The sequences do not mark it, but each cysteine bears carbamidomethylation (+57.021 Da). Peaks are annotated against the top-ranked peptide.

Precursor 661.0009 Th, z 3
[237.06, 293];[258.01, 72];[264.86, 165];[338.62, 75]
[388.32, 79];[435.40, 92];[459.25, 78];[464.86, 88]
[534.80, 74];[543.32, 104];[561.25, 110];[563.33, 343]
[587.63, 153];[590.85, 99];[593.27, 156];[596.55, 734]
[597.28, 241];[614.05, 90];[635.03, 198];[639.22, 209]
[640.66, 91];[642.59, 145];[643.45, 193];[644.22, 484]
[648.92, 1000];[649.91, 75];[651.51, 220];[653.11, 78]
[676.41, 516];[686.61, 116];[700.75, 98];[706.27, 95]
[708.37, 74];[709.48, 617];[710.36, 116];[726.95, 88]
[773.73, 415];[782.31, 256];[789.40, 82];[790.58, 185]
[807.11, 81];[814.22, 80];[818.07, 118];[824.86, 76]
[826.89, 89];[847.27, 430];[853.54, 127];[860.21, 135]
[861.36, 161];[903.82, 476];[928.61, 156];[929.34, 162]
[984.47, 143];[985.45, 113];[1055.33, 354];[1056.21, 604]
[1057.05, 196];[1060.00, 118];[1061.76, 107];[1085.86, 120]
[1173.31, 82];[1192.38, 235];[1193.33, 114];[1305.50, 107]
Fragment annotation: 435.40 -> y3+ +FIR; 563.33 -> y4+ +Q; 676.41 -> y5+ +I; 338.62 -> y5++; 789.40 -> y6+ +I; 464.86 -> y11+++; 782.31 -> y13++ +GD; 818.07 -> y14++ +A; 853.54 -> y15++ +A; 561.25 -> b11++; 1192.38 -> b12+ +A; 596.55 -> b12++; 1305.50 -> b13+ +I; 653.11 -> b13++; 709.48 -> b14++ +I; 773.73 -> b15++ +Q; 847.27 -> b16++ +F; 258.01 -> b3-H2O+; 644.22 -> b13-H2O++; 903.82 -> y16++ or b17++; 1193.33 -> b12+ isotope
Suggested sequence: SSTAAGDRMDEAIIQFIR
Match confidence: high, 99%
Mods: none
Molecular formula: C83H137N25O29S
Intensity explained: 44%
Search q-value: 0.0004
From protein: Cell shape-determining protein MreB (mreB, A0A2T5IR81)
Taxon: Trichococcus patagoniensis

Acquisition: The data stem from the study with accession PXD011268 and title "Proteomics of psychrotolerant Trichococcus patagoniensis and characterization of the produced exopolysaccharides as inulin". The material is from Trichococcus patagoniensis. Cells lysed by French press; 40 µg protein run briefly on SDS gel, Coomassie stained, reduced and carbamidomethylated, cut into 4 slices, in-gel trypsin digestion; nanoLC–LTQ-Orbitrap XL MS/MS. The protease used was trypsin. The method of fragmentation was CID. MS2 resolution: low (0.5 m/z tolerance).